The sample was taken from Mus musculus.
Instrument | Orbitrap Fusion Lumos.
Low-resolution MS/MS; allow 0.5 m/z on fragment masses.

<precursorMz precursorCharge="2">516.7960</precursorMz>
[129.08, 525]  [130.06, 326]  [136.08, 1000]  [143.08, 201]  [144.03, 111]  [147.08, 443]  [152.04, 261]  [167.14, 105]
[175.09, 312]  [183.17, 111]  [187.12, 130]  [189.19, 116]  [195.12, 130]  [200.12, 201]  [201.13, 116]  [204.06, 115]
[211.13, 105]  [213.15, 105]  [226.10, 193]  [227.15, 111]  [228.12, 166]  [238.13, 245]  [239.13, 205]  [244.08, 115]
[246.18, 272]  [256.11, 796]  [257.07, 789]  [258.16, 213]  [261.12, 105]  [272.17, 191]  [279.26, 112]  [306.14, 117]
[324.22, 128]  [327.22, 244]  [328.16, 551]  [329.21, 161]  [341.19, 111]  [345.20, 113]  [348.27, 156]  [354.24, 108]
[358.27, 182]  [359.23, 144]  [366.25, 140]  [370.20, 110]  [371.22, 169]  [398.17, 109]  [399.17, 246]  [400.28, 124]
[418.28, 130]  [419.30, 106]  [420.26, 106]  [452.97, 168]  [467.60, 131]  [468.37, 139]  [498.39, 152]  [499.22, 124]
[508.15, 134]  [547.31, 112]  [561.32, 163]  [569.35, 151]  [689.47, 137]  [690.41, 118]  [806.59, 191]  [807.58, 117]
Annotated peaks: y1-H2O (129.08); y1 (147.08); b2 (226.10); y2-H2O (228.12); y2 (246.18); b3-H2O (279.26); y3-H2O (341.19); b4-H3PO4 (366.25); y8(2+) (452.97); b5 (561.32); y5 (569.35); b7-H3PO4 (689.47); y8-H3PO4 (806.59)
Best match: KPAS(+79.97)PLIVK
Reliability: very strong, 99%
Not ruled out: none close
Calculated mass: 1031.5780 Da | Error: -0.6 ppm | Matched intensity: 21% | Cleavages seen: 6 of 8 | Taxon: Mus musculus | Order not fixed by the main ion series: A3-S4